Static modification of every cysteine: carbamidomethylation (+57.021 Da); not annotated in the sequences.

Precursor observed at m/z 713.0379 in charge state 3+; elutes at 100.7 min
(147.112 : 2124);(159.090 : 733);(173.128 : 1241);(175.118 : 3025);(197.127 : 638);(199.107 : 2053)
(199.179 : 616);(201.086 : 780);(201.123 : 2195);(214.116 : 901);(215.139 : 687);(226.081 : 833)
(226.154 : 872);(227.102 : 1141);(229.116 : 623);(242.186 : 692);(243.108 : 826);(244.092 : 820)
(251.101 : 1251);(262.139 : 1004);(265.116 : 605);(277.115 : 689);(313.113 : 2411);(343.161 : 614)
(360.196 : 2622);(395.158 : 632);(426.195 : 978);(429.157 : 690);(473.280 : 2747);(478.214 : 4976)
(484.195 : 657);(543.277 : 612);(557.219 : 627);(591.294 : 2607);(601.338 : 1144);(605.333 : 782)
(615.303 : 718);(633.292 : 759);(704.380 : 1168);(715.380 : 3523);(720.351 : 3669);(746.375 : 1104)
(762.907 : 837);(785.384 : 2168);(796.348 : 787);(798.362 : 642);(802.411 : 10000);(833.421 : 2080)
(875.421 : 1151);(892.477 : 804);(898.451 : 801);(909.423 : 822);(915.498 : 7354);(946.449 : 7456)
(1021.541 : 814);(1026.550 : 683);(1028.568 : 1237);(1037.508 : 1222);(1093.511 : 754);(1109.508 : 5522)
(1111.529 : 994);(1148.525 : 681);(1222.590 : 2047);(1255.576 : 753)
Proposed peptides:
  AEIKYDPEYILSNQIANR | very strong, 99%
Calculated mass: 2136.0851 Da
Mass error: +3.1 ppm
Bond coverage: 11 of 17
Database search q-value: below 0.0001
Organism: Mytilus edulis
Order taken from the database: A1-E2, I3-D6, P7-E8, A16-N17
Marked peaks: y7 at 802.411, b8 at 946.449, y8 at 915.498, b9 at 1109.508, b6 at 720.351, y6 at 715.380, y1 at 175.118, y4 at 473.280, y3 at 360.196, int LS at 201.123, y7-NH3 at 785.384, int PE-CO at 199.107, b10 at 1222.590, int LS-CO at 173.128, y9 at 1028.568, y5 at 601.338, int PE at 227.102, int NQ at 243.108, b2 at 201.086, int IK at 242.186

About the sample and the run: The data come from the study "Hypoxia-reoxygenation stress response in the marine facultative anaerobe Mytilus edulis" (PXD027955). Origin (species): Mytilus edulis. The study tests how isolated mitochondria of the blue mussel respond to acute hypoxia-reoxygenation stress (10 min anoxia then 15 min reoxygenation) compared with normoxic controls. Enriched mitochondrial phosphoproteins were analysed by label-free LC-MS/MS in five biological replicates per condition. Sample conditions: material: digestive gland mitochondria; extract: phosphoprotein enrichment; treatment: normoxic control. Proteins were subjected to digestion with trypsin. Acquisition was done on Q Exactive.